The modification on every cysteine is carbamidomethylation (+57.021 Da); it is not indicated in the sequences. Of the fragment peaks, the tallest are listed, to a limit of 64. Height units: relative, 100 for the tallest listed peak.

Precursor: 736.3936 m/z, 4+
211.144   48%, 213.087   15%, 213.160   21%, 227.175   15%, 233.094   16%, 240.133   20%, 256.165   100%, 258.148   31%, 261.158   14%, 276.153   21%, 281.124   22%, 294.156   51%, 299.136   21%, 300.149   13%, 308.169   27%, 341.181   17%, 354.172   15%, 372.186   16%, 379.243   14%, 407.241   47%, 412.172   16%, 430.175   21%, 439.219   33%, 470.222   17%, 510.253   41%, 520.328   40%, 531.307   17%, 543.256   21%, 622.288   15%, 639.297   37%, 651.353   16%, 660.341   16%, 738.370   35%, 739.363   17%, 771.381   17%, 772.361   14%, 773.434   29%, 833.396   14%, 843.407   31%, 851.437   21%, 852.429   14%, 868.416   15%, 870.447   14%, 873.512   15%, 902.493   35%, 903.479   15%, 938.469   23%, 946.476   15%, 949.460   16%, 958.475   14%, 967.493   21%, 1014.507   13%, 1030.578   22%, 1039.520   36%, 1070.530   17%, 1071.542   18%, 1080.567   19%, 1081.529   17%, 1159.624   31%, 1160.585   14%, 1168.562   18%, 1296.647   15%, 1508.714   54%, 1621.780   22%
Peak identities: b3 256.165, y13 1508.714, y4 510.253, y5 639.297, y9 1039.520, y6 738.370, y3 439.219, y2-H2O 258.148, int IGH 308.169, y8 938.469, y2 276.153, y7 851.437, y10 1168.562, int PDKE 470.222, int PDK 341.181, y17-NH3++ 949.460, y11 1296.647, y15-NH3++ 852.429, y18++ 1014.507
Putative peptide: AALVGGTTMIIGHVLPDKETSLVEAYEK
Reliability: 90%
Next best: -
Mods: none
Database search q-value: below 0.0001
From protein: Dihydropyrimidinase-related protein 5 (Dpysl5, Q9EQF6)
Residues: 88-115
Measured neutral mass: 2941.545 Da

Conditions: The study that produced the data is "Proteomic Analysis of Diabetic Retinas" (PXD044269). Species of origin: Mus musculus. Conditions of this sample: strain: C57BL/6J; material: retina; extract: global proteome (no glycan enrichment). Protease: trypsin. Note that the data were acquired on LTQ Orbitrap Velos with HCD fragmentation.